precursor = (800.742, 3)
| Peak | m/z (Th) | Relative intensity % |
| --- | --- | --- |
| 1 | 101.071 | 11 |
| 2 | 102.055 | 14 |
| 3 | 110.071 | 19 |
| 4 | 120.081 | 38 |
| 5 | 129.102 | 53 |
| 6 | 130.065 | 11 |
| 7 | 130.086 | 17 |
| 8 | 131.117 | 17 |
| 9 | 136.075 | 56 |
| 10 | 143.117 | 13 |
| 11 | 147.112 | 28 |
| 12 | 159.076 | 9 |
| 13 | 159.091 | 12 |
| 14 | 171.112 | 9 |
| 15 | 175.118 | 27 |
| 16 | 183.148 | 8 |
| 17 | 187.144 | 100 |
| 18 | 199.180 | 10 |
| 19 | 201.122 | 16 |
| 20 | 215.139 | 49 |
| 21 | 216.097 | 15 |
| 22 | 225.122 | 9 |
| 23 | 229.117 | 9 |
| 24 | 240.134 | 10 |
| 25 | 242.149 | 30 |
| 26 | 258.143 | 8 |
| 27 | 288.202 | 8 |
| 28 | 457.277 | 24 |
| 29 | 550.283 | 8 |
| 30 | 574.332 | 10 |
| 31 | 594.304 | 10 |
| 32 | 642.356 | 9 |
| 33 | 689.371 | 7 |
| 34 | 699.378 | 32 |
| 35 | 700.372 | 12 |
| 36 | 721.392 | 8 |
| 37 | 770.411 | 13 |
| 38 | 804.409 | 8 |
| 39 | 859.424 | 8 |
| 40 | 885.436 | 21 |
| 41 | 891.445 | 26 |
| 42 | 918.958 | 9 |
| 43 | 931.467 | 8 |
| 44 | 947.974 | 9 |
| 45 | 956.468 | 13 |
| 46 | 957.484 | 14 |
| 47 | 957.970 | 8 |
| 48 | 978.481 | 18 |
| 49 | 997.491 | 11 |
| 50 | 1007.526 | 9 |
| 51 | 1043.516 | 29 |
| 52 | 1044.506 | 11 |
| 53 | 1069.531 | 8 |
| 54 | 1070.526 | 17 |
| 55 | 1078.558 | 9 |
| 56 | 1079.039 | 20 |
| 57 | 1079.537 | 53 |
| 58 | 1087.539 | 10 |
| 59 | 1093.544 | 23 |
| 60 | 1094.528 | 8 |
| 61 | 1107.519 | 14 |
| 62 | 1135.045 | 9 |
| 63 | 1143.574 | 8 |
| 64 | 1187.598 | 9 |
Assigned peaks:
120.081	imm. F
129.102	y1-H2O
130.086	y1-NH3
147.112	y1
201.122	y2-NH3
240.134	internal APA
242.149	internal AVA
258.143	internal VAS
457.277	y5
550.283	b10-NH3^2
594.304	b11^2
642.356	y8
699.378	y9
770.411	y10
859.424	b7
885.436	y11
956.468	y12
1043.516	y13
1187.598	b11
Peptide matches:
1. DPSK(+114.04)FAVASVAAVSADAGGGAPAAAK [probable, 90%]
Formula: C103H166N30O36 | Calculated mass: 2399.2081 Da | Bonds covered: 10 of 25 | Measured neutral mass: 2399.204 Da | Order not shown by the fragments: D1-V7, A8-A11, A12-V13, G19-A21, P22-A25

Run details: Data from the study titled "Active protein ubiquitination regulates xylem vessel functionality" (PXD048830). The analysed material came from Arabidopsis thaliana. Arabidopsis seedlings carrying inducible VND7-VP16-GR, vector control, and seiv6 or seiv9 suppressor mutants were treated with dexamethasone or DMSO for 6 h. Ubiquitinated peptides were enriched and profiled to see how VND7 induction changes ubiquitination and how seiv mutations disturb it. The sample: material: seedling; treatment: dexamethasone (DEX); dose: 10 uM; time: 6 h; medium: Murashige and Skoog medium; extract: ubiquitin remnant (K-ε-GG) peptide immunoprecipitation. Digestion of the proteins employed trypsin. The measurements used Q Exactive Plus as the mass spectrometer and HCD for fragmentation.